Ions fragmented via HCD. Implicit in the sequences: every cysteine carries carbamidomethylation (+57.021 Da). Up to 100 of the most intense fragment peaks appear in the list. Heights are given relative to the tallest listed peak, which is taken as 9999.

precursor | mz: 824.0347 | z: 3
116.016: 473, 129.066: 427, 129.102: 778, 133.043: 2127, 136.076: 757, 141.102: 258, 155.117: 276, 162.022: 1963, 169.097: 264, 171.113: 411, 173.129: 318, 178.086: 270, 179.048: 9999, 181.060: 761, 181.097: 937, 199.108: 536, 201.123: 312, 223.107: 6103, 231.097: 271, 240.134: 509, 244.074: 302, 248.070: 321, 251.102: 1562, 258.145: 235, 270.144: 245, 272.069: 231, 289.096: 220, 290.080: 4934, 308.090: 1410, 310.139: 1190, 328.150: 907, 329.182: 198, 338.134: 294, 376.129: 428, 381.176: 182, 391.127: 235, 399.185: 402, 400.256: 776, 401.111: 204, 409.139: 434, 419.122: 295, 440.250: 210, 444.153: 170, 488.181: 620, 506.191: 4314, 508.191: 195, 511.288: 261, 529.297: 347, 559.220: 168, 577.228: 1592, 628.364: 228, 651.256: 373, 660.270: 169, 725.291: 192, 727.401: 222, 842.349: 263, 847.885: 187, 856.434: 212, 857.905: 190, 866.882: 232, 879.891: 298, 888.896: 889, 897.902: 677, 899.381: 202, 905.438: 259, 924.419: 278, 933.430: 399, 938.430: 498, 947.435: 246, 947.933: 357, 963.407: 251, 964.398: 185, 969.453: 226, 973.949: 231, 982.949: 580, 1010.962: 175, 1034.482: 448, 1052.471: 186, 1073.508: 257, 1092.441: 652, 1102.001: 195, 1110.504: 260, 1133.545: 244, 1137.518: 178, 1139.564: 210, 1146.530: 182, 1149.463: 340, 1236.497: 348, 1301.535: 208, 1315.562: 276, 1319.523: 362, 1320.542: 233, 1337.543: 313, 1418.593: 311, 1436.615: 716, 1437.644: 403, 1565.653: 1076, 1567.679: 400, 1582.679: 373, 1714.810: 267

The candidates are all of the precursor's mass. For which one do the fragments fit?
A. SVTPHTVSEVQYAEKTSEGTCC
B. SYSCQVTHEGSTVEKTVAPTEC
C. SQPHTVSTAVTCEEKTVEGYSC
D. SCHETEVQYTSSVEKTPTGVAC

B: SYSCQVTHEGSTVEKTVAPTEC.

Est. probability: 0.99
Peaks accounted for:
mz,ion
133.043,immonium C(cam)
136.076,immonium Y
141.102,AP-CO internal
169.097,AP internal
171.113,VA internal
173.129,VT-CO internal
179.048,y1
181.097,PT-H2O internal
199.108,PT internal
201.123,VT internal
223.107,a2
231.097,TE internal
240.134,EK-H2O internal
248.070,SC internal
251.102,b2
258.145,EK internal
270.144,APT internal
289.096,CQ internal
290.080,y2-H2O
308.090,y2
310.139,a3
328.150,PTE internal
329.182,QVT internal
338.134,b3
376.129,SCQ internal
391.127,y3-H2O
399.185,APTE internal
400.256,KTVA internal
409.139,y3
488.181,y4-H2O
506.191,y4
559.220,y5-H2O
577.228,y5
660.270,b12-H2O^2+
725.291,b6
888.896,b16-H2O^2+
897.902,b16^2+
905.438,y8
938.430,b17-H2O^2+
947.435,b17^2+
947.933,b17^2+ 13C
963.407,b8
973.949,b18-H2O^2+
982.949,b18^2+
1034.482,y9
1092.441,b9
1110.504,y20^2+
1133.545,y10
1137.518,b21-H2O^2+
1146.530,b21^2+
1149.463,b10
1236.497,b11
1319.523,b12-H2O
1337.543,b12
1418.593,b13-H2O
1436.615,b13
1565.653,b14